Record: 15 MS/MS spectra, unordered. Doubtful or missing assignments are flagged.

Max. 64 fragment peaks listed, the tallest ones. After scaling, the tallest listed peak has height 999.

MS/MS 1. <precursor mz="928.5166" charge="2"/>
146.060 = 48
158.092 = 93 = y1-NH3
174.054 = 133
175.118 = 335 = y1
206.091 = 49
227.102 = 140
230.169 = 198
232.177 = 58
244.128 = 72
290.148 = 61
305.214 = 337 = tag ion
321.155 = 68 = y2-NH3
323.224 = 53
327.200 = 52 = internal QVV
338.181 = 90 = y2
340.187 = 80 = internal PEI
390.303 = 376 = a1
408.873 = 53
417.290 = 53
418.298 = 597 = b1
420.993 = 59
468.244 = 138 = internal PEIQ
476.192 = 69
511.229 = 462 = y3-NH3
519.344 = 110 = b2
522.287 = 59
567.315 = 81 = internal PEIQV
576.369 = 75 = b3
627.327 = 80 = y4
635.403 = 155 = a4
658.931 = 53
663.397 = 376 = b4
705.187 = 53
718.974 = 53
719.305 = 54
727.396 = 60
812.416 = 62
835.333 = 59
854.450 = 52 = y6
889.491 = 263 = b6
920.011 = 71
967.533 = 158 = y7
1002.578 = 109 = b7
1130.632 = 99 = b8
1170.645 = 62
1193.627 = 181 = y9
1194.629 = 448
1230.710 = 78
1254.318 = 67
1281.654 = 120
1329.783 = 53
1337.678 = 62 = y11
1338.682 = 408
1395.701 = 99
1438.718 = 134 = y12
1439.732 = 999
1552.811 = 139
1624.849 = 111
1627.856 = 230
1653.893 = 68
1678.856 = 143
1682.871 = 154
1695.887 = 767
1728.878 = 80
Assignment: [TMTpro]-ITGSPEIQVVW[Trp->Kynurenin]YR
Confidence: very likely
Error: +1.2 ppm
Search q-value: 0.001

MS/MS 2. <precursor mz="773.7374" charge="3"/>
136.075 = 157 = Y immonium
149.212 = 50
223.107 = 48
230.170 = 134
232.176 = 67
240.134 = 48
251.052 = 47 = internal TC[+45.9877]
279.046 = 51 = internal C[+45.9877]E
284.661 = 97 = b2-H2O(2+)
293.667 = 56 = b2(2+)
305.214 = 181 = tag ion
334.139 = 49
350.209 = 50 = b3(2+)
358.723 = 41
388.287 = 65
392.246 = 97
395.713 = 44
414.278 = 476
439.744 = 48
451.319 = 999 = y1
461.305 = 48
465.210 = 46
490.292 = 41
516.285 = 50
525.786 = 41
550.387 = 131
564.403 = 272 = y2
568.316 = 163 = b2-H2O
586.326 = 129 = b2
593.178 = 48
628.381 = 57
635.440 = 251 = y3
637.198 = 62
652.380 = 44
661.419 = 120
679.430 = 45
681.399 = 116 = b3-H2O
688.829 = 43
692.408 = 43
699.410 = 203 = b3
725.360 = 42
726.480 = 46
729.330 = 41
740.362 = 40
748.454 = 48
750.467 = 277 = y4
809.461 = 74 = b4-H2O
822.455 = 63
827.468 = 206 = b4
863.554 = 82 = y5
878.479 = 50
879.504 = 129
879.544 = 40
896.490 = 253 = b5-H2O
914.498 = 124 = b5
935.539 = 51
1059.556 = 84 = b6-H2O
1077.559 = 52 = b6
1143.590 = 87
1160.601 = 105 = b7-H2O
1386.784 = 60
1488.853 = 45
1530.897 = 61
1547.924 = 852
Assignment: [+304.2071]-H[+15.9949]QIQSYTC[+45.9877]EIDALK[+304.2071]
Confidence: toss-up

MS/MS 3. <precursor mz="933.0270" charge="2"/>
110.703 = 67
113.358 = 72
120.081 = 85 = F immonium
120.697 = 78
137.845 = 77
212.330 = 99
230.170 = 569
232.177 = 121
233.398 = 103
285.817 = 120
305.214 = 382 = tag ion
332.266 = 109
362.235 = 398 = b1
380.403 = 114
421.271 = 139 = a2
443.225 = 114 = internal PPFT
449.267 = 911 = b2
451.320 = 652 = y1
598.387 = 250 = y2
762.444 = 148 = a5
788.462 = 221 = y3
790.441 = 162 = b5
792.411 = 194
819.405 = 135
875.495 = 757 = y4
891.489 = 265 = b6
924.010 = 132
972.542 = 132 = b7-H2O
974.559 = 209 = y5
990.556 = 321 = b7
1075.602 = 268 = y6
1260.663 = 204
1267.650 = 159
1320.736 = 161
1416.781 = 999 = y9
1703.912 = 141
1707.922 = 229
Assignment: [TMTpro]-GSPPFTVSW[Trp->Kynurenin]FK[TMTpro]
Confidence: very likely
Error: +0.8 ppm
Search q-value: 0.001

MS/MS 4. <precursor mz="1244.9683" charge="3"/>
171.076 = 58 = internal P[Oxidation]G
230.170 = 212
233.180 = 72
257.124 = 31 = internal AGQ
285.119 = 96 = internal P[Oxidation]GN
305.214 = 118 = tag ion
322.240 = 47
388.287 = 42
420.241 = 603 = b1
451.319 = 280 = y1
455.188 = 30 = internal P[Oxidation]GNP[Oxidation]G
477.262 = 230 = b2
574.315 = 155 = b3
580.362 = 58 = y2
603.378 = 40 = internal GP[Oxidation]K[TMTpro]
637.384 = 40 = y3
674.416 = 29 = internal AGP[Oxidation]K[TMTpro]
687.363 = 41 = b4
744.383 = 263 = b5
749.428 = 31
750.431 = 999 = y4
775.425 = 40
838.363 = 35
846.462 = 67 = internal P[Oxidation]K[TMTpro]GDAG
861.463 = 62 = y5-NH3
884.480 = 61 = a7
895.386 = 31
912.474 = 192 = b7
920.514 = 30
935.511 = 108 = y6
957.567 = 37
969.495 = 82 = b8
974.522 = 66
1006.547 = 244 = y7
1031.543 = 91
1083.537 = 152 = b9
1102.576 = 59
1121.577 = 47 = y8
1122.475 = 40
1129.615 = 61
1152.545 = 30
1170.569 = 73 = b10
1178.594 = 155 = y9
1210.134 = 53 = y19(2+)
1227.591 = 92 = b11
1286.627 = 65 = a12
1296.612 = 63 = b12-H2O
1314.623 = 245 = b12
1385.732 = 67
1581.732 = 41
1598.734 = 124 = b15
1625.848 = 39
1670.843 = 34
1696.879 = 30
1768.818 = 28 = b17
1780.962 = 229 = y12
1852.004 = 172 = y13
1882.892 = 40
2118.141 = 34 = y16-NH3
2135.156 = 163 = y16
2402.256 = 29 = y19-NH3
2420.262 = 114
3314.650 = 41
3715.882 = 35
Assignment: [TMTpro]-DGPP[Oxidation]GPAGNSGSP[Oxidation]GNP[Oxidation]GIAGP[Oxidation]K[TMTpro]GDAGQP[Oxidation]GEK[TMTpro]
Confidence: likely

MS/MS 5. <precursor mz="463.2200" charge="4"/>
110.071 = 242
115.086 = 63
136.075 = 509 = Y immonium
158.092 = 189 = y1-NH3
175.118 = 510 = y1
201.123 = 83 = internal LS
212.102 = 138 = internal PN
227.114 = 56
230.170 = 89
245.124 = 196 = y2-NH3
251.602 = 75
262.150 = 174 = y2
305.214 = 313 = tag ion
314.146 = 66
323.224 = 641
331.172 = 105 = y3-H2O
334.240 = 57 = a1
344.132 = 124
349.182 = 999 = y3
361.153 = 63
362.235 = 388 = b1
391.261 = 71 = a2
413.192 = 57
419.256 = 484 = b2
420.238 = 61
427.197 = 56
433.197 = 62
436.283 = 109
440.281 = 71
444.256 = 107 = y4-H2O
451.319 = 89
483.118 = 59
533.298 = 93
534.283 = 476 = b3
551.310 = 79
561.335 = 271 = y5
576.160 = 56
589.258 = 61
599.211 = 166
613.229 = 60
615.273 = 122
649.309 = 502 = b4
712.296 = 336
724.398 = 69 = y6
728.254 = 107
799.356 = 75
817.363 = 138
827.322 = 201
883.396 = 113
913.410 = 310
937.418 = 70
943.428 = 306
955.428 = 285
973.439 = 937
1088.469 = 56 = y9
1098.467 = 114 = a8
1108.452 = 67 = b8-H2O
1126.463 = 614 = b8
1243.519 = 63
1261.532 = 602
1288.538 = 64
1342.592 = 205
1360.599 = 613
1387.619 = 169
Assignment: [TMTpro]-GGDDLDPNYVLSSR + a calcium ion in place of two protons (+37.947 Da) (site open)
Confidence: very likely

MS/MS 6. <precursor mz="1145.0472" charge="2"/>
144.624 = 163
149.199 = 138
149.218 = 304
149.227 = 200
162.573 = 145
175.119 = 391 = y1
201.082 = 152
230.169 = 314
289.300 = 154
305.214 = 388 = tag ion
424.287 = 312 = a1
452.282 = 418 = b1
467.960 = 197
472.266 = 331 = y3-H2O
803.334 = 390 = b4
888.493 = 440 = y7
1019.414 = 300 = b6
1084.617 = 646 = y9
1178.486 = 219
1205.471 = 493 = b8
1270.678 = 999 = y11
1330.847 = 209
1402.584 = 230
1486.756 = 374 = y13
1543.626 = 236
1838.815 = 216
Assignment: [+304.2071]-FSC[+45.9877]DTDGEPVPTVTW[+15.9949]LR
Confidence: long shot
Alternative assignments: [+304.2071]-FSC[+45.9877]DTDGEPVP[+15.9949]TVTWLR - long shot
The site of the modification is ambiguous.

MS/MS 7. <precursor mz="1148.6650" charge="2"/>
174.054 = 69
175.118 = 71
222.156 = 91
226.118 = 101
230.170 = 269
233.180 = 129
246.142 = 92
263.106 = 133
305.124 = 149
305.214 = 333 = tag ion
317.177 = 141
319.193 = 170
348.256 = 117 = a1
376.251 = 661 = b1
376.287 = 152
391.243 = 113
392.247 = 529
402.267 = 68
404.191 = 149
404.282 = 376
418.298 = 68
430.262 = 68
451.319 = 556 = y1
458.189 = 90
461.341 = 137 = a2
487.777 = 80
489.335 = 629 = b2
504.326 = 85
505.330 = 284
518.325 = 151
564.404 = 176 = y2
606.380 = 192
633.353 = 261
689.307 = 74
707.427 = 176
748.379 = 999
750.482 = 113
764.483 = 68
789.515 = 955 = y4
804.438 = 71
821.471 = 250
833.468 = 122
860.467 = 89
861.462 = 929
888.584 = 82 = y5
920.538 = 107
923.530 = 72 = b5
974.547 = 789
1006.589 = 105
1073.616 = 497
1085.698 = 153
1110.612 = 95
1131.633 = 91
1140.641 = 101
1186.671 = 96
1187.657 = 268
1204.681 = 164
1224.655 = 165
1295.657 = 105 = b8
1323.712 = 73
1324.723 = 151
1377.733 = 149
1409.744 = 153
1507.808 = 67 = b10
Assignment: [TMTpro]-ALPFW[Trp->Kynurenin]NEEIVPQIK[TMTpro]
Confidence: very likely
Error: +1.3 ppm
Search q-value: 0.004

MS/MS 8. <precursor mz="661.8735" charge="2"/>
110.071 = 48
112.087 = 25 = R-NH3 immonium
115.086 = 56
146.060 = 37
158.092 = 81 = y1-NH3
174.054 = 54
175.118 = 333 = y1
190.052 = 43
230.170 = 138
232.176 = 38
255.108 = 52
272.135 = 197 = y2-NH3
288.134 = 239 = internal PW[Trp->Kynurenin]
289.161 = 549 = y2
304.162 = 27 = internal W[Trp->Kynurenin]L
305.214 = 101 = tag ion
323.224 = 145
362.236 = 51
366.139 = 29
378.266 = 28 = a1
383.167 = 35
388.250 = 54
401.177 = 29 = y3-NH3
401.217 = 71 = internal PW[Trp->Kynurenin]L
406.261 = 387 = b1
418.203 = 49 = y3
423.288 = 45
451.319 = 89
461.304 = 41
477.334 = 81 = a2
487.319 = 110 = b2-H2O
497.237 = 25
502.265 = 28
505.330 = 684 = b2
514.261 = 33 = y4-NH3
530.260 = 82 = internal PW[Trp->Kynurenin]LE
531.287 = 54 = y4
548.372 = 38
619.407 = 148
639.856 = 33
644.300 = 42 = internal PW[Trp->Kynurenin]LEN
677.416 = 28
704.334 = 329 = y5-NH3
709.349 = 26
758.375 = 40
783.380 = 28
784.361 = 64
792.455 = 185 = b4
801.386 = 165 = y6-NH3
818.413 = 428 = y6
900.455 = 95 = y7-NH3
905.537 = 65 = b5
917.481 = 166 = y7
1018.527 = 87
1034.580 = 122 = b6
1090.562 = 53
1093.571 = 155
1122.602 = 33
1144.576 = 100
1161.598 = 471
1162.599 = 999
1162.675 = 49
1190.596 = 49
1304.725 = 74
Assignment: [TMTpro]-TVPW[Trp->Kynurenin]LENR
Confidence: very likely
Error: +0.7 ppm
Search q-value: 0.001

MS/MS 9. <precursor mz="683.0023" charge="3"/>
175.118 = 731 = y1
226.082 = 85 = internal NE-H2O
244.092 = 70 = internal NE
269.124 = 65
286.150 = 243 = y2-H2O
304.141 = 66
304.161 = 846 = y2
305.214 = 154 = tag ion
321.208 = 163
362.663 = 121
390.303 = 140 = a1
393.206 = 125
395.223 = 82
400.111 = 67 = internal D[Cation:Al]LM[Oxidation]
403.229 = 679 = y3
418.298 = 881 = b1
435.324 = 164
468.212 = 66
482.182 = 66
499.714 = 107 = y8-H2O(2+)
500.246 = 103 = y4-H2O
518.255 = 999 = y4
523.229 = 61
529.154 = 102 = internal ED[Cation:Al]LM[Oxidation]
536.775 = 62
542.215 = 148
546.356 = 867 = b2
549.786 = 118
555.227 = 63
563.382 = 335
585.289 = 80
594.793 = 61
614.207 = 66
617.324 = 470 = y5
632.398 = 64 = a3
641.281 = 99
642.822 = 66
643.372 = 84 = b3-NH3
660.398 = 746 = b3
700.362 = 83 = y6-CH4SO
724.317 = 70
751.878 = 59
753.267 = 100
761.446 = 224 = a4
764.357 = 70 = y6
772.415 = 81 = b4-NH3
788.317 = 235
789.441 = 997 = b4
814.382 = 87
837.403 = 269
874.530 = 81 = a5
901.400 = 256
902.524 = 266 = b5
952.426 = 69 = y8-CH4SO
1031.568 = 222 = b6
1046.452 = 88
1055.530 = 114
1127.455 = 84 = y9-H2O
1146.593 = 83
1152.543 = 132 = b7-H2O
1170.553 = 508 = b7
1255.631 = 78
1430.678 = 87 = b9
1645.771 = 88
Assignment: [TMTpro]-LQNEIEDLM[Oxidation]VDVER plus an aluminium ion in place of three protons (+23.958 Da), site not determined
Confidence: very likely

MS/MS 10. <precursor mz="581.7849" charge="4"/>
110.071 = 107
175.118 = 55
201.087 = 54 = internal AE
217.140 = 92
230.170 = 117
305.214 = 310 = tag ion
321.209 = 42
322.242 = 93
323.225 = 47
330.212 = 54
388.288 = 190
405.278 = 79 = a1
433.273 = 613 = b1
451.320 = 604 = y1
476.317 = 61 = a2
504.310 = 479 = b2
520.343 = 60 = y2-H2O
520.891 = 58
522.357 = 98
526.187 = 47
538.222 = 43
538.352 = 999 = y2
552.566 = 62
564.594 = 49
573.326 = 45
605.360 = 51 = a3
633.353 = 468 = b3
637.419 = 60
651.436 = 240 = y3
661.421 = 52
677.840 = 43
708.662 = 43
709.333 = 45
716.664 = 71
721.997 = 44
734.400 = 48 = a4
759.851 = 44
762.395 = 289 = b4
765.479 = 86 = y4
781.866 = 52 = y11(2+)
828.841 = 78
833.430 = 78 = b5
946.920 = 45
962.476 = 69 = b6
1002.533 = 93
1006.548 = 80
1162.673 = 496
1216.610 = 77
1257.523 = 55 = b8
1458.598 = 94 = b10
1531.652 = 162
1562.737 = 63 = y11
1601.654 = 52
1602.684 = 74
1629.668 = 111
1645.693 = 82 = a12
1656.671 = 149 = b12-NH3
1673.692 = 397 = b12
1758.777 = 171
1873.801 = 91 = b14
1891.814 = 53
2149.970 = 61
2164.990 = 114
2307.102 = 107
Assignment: [TMTpro]-QAEEAEEQSNTNLSK[TMTpro] + a calcium ion in place of two protons (+37.947 Da) (site open)
Confidence: very likely

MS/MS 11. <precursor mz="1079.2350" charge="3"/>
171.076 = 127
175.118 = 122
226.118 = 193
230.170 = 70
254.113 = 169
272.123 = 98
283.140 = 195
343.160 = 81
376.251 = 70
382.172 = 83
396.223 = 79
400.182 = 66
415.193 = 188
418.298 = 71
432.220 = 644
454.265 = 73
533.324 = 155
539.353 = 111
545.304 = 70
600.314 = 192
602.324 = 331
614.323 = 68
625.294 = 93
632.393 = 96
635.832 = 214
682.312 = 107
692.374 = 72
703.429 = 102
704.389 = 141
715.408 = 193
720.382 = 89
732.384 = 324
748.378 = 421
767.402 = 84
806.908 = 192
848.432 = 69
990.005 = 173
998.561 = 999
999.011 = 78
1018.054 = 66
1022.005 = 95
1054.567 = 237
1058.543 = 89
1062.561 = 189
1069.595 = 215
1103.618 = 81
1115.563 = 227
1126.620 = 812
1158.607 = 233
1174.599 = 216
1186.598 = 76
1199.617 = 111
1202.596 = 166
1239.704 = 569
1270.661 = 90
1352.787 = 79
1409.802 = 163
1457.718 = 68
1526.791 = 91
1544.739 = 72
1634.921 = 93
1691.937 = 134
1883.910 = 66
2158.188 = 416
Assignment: none found

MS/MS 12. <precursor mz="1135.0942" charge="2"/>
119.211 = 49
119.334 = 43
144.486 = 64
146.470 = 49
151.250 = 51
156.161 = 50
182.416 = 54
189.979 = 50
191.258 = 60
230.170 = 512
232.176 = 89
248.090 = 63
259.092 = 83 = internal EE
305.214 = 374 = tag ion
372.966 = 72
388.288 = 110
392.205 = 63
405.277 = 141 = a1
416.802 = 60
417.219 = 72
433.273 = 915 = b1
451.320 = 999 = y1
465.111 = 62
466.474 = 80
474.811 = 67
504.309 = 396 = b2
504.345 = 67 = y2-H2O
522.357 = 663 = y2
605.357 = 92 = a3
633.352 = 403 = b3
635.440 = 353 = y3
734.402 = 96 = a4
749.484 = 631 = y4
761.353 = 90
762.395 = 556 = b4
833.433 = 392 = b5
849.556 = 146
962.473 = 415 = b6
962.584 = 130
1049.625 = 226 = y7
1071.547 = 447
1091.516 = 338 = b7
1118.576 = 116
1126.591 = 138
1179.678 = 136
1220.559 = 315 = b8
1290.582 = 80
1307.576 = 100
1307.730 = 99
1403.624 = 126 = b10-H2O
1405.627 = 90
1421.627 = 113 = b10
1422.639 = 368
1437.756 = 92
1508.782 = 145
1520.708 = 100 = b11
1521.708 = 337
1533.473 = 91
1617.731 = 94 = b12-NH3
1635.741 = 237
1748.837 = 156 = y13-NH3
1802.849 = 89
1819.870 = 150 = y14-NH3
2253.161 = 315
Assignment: [TMTpro]-QAEEAEEQ[Deamidated]SNVNLAK[TMTpro]
Confidence: near certain
Error: +0.3 ppm
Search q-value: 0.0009

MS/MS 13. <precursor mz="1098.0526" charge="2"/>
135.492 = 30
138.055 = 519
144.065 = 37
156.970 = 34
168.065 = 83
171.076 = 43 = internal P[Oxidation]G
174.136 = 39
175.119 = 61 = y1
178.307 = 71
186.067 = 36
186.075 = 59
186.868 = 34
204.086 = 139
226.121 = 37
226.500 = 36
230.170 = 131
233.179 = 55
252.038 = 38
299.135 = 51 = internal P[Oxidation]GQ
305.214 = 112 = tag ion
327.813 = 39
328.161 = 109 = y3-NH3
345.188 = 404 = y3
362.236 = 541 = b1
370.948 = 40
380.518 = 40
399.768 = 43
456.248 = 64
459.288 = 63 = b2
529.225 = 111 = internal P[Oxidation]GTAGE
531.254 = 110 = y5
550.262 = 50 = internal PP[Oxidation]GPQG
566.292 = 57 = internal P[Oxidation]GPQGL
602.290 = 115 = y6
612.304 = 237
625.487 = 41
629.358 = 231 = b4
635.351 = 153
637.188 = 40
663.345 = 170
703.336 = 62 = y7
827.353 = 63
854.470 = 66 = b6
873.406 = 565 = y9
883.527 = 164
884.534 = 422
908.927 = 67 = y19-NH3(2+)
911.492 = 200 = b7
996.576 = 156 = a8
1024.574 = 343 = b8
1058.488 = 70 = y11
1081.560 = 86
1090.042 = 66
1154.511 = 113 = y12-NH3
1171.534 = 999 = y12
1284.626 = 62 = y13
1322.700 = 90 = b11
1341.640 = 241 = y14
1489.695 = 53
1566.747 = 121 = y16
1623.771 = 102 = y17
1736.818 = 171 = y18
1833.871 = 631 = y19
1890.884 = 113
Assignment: [TMTpro]-GPP[Oxidation]GPQGLP[Oxidation]GQP[Oxidation]GTAGEP[Oxidation]GR
Confidence: likely

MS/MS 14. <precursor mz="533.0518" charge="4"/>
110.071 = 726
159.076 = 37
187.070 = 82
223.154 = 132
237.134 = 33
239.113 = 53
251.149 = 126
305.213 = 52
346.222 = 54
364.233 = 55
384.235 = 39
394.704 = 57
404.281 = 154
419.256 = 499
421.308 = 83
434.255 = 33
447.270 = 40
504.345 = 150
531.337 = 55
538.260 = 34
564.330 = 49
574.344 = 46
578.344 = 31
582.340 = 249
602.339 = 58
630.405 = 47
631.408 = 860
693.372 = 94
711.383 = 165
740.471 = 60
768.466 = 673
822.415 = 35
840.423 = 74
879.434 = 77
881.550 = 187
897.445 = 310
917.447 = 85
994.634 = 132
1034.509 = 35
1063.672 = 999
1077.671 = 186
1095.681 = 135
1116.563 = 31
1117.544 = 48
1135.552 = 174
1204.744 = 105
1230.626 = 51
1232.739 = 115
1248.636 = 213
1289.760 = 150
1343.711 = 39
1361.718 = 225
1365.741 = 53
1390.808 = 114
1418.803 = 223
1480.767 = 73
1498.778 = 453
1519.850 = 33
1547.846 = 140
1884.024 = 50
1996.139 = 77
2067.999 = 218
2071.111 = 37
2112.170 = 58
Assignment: no peptide assigned

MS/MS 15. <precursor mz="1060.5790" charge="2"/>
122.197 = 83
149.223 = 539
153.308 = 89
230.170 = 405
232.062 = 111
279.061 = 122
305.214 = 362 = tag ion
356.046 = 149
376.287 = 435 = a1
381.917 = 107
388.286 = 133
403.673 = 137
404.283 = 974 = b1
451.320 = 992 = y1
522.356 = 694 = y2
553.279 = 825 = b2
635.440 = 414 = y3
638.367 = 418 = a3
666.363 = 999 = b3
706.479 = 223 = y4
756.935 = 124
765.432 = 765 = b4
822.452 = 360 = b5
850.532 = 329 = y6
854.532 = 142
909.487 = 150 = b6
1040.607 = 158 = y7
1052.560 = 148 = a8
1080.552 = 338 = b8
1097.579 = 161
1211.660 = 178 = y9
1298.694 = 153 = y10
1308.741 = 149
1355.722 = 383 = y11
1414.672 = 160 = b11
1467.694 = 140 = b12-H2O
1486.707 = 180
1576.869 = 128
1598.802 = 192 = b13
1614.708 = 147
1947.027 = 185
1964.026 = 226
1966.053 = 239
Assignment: [+304.2071]-VC[+45.9877]IVGSGNW[+3.9949]GSAIAK[+304.2071]
Confidence: toss-up

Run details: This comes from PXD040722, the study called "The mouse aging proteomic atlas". Species: Mus musculus. Digestion was done with trypsin. Analysis was carried out on Orbitrap Fusion Lumos.